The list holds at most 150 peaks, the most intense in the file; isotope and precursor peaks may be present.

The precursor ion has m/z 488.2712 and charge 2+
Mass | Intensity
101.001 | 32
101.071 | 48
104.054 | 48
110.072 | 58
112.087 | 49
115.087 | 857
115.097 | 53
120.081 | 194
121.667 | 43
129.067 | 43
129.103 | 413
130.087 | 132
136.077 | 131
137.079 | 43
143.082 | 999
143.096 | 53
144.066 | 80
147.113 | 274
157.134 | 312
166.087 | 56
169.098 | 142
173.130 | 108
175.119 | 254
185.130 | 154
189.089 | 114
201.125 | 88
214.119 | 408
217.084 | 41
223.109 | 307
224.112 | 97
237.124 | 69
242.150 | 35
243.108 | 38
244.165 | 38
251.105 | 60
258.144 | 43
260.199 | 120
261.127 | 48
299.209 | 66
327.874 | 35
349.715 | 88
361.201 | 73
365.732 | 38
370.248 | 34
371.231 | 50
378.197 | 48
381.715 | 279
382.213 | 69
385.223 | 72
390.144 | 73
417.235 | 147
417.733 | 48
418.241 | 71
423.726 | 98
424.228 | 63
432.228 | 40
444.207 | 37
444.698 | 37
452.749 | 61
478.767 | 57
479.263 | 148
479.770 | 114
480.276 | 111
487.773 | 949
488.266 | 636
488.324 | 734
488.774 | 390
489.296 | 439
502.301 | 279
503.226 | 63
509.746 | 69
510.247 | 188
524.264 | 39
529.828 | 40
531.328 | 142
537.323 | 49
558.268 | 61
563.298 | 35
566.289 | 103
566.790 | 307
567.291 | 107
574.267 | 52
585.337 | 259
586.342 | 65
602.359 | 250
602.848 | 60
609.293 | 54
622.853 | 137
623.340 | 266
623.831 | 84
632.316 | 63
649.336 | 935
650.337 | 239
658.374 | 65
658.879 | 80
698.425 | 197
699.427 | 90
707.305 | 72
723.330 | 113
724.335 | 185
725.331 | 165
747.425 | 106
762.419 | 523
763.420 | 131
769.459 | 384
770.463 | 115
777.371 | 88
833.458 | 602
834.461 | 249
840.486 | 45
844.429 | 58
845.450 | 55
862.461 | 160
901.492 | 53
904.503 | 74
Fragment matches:
mz,ion
143.08,b2+
649.34,y5+
115.09,a2+
488.27,precursor++
833.46,y7+
762.42,y6+
129.10,y1-H2O+
214.12,b3+
769.46,y7-CH4SO+
157.13,internal-AL-CO
381.72,y6++
502.30,y4+
147.11,y1+
585.34,y5-CH4SO+
834.46,y7+ 13C
650.34,y5+ 13C
698.43,y6-CH4SO+
185.13,internal-AL
479.26,precursor-H2O++
417.24,y7++
130.09,y1-NH3+
763.42,y6+ 13C
260.20,y2+
770.46,y7-CH4SO+ 13C
479.77,precursor-H2O++ 13C
699.43,y6-CH4SO+ 13C
349.72,y6-CH4SO++
904.50,y8+
390.14,internal-M[Oxidation]NQ
382.21,y6++ 13C
586.34,y5-CH4SO+ 13C
632.32,y5-NH3+
452.75,y8++
371.23,y3-NH3+
261.13,internal-LM[Oxidation]
417.73,y7++ 13C
104.05,imm M
101.07,imm Q
243.11,internal-NQ
242.15,internal-QL
370.25,y3-H2O+
Candidate: AAALM[Oxidation]NQLK (prob. 99%)
PTMs: oxidation on M5
Error: +6.1 ppm
From protein: Diguanylate cyclase (GGDEF) domain-containing protein (SAMN02745219_02483, A0A1M6J154)
Neutral mass: 974.528 Da
Order not shown by the fragments: N6-Q7

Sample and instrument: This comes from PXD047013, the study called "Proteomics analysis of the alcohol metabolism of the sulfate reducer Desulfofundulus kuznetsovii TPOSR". The sample was obtained from Desulfofundulus sp. TPOSR. Sample conditions: strain: TPOSR (DSM 110707); genome: GCF_011393055.1; material: cells; treatment: lactate (20 mM) as electron donor; time: mid-exponential phase. The digestion used trypsin. The measurements used Orbitrap Exploris 480 as the mass spectrometer and HCD for fragmentation.